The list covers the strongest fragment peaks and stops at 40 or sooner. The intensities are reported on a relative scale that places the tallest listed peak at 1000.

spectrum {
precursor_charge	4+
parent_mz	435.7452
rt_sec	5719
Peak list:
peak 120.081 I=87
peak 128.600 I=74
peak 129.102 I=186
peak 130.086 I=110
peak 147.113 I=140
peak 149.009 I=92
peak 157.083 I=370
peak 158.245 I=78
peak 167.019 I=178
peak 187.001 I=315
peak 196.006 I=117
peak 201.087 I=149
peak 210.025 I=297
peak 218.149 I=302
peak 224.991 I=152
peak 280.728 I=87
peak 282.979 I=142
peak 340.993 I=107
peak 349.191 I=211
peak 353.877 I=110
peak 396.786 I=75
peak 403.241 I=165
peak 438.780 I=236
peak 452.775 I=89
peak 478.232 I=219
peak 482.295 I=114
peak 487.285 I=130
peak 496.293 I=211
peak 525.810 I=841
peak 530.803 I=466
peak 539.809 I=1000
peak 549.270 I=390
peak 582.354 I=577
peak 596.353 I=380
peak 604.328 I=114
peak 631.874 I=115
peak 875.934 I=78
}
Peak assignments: 147.113 is y1 +K; 218.149 is y2 +A; 349.191 is y3 +M; 478.232 is y4 +E; 549.270 is y5 +A; 403.241 is b7(2+); 452.775 is b8(2+) +V; 496.293 is b9(2+) +S; 539.809 is b10(2+) +S; 596.353 is b11(2+) +L; 631.874 is b12(2+) +A; 129.102 is y1-H2O; 130.086 is y1-NH3; 487.285 is b9-H2O(2+); 530.803 is b10-H2O(2+); 201.087 is AE internal
Leading candidate: ARLRPPNVSSLAEMAK (firm)
Chemical formula: C74H130N24O22S
Monoisotopic mass: 1738.9512 Da
Error: +0.3 ppm
Matched intensity: 50%
Backbone bonds with an ion: 9 of 15
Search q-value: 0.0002
Stretches of unproven order: A1-N7

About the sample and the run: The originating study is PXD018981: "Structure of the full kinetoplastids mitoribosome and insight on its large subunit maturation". Species listed for the study: Leishmania tarentolae and Trypanosoma cruzi cruzi. Digest: trypsin. Instrument of acquisition: Q Exactive.